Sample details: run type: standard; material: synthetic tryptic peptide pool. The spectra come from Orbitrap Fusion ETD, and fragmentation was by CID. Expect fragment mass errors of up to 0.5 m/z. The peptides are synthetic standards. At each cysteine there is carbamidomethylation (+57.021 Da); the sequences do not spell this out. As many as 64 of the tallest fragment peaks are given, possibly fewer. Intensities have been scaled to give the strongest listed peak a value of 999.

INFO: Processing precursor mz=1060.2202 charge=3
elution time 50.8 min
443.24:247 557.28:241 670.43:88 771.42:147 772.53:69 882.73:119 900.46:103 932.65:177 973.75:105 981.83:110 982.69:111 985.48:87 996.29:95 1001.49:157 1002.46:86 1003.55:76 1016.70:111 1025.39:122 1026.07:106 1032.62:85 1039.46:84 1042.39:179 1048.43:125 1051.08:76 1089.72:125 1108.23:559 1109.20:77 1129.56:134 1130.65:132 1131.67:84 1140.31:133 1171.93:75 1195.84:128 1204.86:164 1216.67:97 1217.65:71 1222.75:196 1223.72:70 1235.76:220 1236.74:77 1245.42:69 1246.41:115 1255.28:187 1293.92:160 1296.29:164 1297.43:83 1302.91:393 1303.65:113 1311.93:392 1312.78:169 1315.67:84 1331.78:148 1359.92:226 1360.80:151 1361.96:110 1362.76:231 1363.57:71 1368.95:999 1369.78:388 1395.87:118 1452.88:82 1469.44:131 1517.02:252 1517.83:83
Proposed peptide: SSNPYLLSHPSEPLELVVSGATETLNPAQK
Probability: 90%
Precursor mass error: +6.1 ppm; Share of listed intensity explained: 45%; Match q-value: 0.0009; Order not fixed by the main ion series: S1-V17, G20-A21, P27-A28
Fragment matches:
  1368.95 b26++
  1302.91 b25-H2O++
  1311.93 b25++
  1517.02 b29++
  443.24 y4
  557.28 y5
  1255.28 b24++
  932.65 b17++
  1204.86 b23++
  1001.49 y9
  771.42 y7
  1129.56 y11
  1140.31 b22++
  1089.72 b21++
  1016.70 b19-H2O++
  900.46 y8
  1216.67 y12
  670.43 y6
  1002.46 y9 13C
  1315.67 y13
  1452.88 b28++
  1217.65 y12 13C
  772.53 y7 13C